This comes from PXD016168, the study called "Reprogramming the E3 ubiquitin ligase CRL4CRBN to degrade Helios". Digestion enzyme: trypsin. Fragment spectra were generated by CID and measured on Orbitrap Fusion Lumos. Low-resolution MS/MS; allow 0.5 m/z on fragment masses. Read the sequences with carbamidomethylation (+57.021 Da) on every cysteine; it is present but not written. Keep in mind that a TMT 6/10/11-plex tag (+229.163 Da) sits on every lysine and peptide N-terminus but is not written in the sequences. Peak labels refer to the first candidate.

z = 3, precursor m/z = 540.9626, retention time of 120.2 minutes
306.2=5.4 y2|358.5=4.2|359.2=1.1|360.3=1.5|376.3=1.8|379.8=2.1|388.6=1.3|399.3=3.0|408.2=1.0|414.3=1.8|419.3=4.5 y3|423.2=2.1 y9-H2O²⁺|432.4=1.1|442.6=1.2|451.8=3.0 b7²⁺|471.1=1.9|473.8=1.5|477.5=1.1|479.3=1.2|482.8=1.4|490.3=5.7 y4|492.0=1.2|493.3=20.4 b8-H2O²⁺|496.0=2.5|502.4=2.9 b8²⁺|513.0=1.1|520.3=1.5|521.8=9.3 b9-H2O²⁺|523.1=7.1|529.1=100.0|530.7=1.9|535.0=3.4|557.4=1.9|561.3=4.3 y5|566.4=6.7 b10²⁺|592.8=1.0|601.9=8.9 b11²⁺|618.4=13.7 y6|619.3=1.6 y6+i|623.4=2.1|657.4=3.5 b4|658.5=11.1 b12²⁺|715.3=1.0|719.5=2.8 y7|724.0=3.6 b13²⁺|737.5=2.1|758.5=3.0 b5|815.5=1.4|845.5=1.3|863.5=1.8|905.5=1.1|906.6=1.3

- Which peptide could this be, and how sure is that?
    ALGWTGSTGAALMR [confident, 99%]

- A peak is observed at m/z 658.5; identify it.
  m/z: 658.5 | Ion: b12²⁺ | Description: the first 12 residues (ALGWTGSTGAAL), charge 2+

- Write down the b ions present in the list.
  b4, b5, b7, b8, b10, b11, b12 and b13.

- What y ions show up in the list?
  y2, y3, y4, y5, y6 and y7.

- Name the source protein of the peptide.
  Cytoplasmic 60S subunit biogenesis factor ZNF622 (ZNF622, Q969S3), residues 428 to 441.